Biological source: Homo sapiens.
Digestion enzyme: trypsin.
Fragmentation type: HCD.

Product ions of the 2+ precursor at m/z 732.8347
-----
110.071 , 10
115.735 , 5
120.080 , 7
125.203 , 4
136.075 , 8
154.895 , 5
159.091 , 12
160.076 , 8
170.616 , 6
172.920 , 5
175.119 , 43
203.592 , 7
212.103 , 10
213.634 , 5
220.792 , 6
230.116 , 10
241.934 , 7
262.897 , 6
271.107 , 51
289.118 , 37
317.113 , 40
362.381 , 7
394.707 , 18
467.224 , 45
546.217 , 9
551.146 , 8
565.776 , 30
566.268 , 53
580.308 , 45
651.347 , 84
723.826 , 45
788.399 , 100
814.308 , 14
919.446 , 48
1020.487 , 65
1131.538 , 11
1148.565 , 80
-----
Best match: WEQTMHAIYER picked at isotope +1 - weak; or WEQ[Deamidated]TMHAIYER - very weak
Either deamidation, or the instrument picked a heavier isotope.
From protein: Malonyl-CoA-acyl carrier protein transacylase, mitochondrial (MCAT, Q8IVS2); Species: Homo sapiens; Precursor neutral mass: 1463.655 Da (M+1 peak)
Explained peaks for the first candidate:
175.119 → y1
467.224 → y3
580.308 → y4
651.347 → y5
788.399 → y6
394.707 → y6++
919.446 → y7
1020.487 → y8
1148.565 → y9
1131.538 → y9-NH3
565.776 → y9-H2O++
566.268 → y9-NH3++
723.826 → parent-NH3++
212.103 → QT-H2O internal
230.116 → QT internal
110.071 → H immonium
136.075 → Y immonium
159.091 → W immonium